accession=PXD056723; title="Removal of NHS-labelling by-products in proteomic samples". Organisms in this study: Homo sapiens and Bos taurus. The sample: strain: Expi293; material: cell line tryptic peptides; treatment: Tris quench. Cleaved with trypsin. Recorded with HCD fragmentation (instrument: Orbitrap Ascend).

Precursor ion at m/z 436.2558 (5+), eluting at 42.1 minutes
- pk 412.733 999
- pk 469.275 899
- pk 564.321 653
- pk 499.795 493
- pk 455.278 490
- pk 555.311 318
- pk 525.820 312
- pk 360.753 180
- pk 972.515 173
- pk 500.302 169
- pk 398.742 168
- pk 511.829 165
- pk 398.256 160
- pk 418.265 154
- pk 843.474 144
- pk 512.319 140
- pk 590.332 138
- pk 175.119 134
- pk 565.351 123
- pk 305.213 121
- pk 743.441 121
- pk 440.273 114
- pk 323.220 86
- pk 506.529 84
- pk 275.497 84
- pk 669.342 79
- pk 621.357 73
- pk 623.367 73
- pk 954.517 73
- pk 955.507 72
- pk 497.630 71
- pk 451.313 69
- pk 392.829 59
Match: [TMTpro]-HRPELIEYDK[TMTpro]LR
How sure: 0.99
Modifications: a TMTpro tag on the N-terminus and a TMTpro tag on K10
Elemental formula: C86[13C]14H163N23[15N]4O26
Calculated monoisotopic mass: 2176.2614 Da
Share of listed intensity explained: 62%
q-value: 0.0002
Measured neutral mass: 2176.243 Da
Order taken from the database: H1-E4, K10-L11
Annotated peaks: y(1) = 175.119; y(3)++ = 360.753; y(4)++ = 418.265; y(5)++ = 499.795; y(6)++ = 564.321; b(4)++ = 412.733; b(4)+++ = 275.497; b(5)++ = 469.275; b(6)++ = 525.820; b(7)++ = 590.332; y(6)-H2O++ = 555.311; tag ion = 305.213